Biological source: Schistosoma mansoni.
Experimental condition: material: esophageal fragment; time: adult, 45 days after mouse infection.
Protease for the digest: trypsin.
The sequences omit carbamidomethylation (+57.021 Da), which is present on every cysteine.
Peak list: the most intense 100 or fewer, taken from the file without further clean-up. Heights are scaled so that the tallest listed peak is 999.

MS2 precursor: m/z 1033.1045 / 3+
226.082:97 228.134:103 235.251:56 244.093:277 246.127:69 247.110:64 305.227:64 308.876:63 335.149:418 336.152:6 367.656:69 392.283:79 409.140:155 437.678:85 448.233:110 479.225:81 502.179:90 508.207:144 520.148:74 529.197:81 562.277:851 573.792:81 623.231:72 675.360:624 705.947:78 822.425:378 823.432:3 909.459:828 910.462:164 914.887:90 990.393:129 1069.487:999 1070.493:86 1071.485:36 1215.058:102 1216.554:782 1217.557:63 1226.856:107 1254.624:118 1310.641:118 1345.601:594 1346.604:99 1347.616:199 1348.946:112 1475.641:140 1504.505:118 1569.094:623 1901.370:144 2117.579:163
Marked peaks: {"1069.49": "y8", "562.28": "y4", "909.46": "y7", "1216.55": "y9", "675.36": "y5", "1345.60": "y10", "335.15": "y2", "822.43": "y6", "244.09": "b3-H2O", "910.46": "y7+i", "409.14": "b4", "508.21": "b5", "448.23": "y3", "228.13": "internal IN", "1346.60": "y10+i", "502.18": "internal NEEE", "1070.49": "y8+i", "623.23": "b6", "247.11": "internal M[Oxidation]V", "1217.56": "y9+i", "336.15": "y2+i", "823.43": "y6+i"}
Putative IDs:
  SSSM[Oxidation]VDNEQCIINEEEFCSFLNICR - high
Modifications: oxidation on M4 | Monoisotopic mass: 3096.2933 Da | Error: -0.5 ppm | Explained intensity: 69% | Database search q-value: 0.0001 | Source protein: dihydropyrimidinase (A0A3Q0KI64) | Species: Schistosoma mansoni | Order taken from the database: S1-M4, N7-E15, C24-R25